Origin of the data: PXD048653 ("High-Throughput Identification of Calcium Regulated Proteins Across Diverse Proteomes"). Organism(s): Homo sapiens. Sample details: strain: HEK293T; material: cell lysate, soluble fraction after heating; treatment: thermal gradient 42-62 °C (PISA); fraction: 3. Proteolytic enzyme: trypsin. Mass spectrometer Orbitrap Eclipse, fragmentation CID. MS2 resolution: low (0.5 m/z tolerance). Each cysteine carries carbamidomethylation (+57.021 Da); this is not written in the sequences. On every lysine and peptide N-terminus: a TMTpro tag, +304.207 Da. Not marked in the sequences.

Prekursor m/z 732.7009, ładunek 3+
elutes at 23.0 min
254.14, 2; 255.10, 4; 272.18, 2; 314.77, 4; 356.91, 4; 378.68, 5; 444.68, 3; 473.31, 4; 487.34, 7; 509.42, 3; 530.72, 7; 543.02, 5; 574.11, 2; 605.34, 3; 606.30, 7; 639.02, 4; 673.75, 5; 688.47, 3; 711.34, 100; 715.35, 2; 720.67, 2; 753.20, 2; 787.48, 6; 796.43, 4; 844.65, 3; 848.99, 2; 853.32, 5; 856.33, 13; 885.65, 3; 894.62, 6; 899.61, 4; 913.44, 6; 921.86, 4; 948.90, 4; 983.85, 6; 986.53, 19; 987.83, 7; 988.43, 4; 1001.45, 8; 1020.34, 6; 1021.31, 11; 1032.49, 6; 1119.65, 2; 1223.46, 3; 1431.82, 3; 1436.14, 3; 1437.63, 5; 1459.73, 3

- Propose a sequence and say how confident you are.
  RLAAQESSEAEDM[+15.9949]SVPR, confident, 99%

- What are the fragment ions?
  254.14 = y2-H2O; 255.10 = y2-NH3; 272.18 = y2; 487.34 = b6 2+; 605.34 = y5; 639.02 = b9 2+; 796.43 = b12 2+; 844.65 = b5; 913.44 = b14 2+; 1223.46 = y11; 1459.73 = b11-NH3